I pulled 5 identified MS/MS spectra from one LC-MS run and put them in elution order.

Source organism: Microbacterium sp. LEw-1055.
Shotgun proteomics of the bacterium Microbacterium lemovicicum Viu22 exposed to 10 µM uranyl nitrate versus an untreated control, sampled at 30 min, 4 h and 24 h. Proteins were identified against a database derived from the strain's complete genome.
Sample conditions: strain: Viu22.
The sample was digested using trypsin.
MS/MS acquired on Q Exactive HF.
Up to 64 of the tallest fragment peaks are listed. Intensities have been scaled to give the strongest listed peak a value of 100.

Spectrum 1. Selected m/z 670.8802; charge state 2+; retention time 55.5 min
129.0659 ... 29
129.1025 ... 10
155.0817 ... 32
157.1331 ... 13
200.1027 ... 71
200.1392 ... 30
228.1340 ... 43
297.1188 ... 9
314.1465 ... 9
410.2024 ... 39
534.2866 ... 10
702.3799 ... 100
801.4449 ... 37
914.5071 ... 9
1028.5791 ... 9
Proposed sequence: GAAINIVPASTGAAK (90%)
Modifications: none; Calculated monoisotopic mass: 1339.7460 Da; Precursor error: -0.1 ppm; Bonds covered: 6 of 14; Precursor neutral mass: 1339.746 Da
Peak assignments: 534.2866 y6; 702.3799 y8; 801.4449 y9; 1028.5791 y11; 129.0659 b2; 200.1027 b3; 129.1025 y1-18; 200.1392 y2-18; 410.2024 b5-17; 228.1340 internal IN

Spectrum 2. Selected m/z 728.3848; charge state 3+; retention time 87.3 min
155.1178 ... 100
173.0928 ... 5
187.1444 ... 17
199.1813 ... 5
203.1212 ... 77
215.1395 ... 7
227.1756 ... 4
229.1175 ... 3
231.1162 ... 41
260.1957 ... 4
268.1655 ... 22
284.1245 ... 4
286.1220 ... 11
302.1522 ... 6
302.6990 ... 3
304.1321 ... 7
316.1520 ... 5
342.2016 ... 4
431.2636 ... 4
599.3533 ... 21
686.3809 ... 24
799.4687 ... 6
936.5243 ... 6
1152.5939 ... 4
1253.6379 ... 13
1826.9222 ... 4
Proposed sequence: VMATLLDSVTTDHISPAGNIK (99%)
Modifications: none; Calculated monoisotopic mass: 2182.1304 Da; Precursor error: +1.0 ppm; Bonds covered: 10 of 20; Precursor neutral mass: 2182.133 Da
Peak assignments: 260.1957 y2; 431.2636 y4; 599.3533 y6; 686.3809 y7; 799.4687 y8; 936.5243 y9; 1152.5939 y11; 1253.6379 y12; 231.1162 b2; 302.1522 b3; 203.1212 a2; 173.0928 internal AT; 187.1444 internal TL-28; 199.1813 internal LL-28; 215.1395 internal TL; 227.1756 internal LL; 229.1175 internal LD; 286.1220 internal MAT-18; 304.1321 internal MAT; 316.1520 internal LDS; 342.2016 internal LLD

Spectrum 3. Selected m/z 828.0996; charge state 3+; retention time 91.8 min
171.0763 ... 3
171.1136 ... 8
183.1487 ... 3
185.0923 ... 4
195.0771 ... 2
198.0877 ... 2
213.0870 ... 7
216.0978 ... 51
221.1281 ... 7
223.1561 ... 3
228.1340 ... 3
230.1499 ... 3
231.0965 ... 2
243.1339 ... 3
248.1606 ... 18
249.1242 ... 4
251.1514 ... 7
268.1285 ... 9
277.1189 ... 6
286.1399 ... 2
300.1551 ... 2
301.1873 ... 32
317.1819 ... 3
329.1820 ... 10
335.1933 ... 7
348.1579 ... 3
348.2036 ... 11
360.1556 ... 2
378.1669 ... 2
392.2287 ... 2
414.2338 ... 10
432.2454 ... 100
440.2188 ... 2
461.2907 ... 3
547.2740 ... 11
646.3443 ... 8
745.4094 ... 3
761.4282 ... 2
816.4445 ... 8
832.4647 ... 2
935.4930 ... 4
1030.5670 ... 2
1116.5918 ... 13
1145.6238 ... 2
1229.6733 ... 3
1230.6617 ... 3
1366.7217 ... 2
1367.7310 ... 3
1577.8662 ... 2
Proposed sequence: TGGIETFEAPIHISNVAVVDPSTK (90%)
Modifications: none; Calculated monoisotopic mass: 2481.2751 Da; Precursor error: +0.7 ppm; Bonds covered: 11 of 23; Precursor neutral mass: 2481.277 Da
Peak assignments: 248.1606 y2; 335.1933 y3; 432.2454 y4; 547.2740 y5; 646.3443 y6; 745.4094 y7; 816.4445 y8; 1116.5918 y11; 1229.6733 y12; 216.0978 b3; 329.1820 b4; 230.1499 y2-18; 317.1819 y3-18; 414.2338 y4-18; 198.0877 b3-18; 440.2188 b5-18; 301.1873 a4; 171.1136 internal GI; 185.0923 internal PS; 213.0870 internal DP; 221.1281 internal TF-28; 223.1561 internal IH-28; 228.1340 internal GGI; 231.0965 internal ET; 243.1339 internal IE; 249.1242 internal TF; 251.1514 internal IH; 268.1285 internal PST-18; 277.1189 internal FE; 286.1399 internal PST; 300.1551 internal GIE; 348.1579 internal FEA; 348.2036 internal PIH; 360.1556 internal ETF-18; 378.1669 internal ETF; 461.2907 internal PIHI

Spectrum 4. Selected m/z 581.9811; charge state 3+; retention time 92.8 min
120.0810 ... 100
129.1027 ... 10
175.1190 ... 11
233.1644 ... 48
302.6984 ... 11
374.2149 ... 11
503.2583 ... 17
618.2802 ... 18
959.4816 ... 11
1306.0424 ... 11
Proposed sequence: FLPDKAIDLIDEAGAR (90%)
Modifications: none; Calculated monoisotopic mass: 1742.9203 Da; Precursor error: +0.7 ppm; Bonds covered: 5 of 15; Precursor neutral mass: 1742.921 Da
Peak assignments: 175.1190 y1; 374.2149 y4; 503.2583 y5; 618.2802 y6; 959.4816 y9; 233.1644 a2; 120.0810 imm(F)

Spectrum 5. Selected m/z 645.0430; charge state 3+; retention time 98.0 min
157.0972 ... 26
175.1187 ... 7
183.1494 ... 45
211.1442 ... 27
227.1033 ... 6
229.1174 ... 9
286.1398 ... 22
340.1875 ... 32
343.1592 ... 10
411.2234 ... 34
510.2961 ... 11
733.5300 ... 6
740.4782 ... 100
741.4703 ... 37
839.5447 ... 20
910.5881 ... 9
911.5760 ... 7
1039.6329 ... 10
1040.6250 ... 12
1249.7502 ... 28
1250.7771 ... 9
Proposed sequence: GDLGVELPLEAVPIVQKR (90%)
Modifications: none; Calculated monoisotopic mass: 1932.1044 Da; Precursor error: +1.4 ppm; Bonds covered: 8 of 17; Precursor neutral mass: 1932.107 Da
Peak assignments: 175.1187 y1; 740.4782 y6; 839.5447 y7; 910.5881 y8; 1039.6329 y9; 1249.7502 y11; 286.1398 b3; 343.1592 b4; 157.0972 internal GV; 183.1494 internal LP-28; 211.1442 internal LP; 229.1174 internal DL; 340.1875 internal ELP; 411.2234 internal PLEA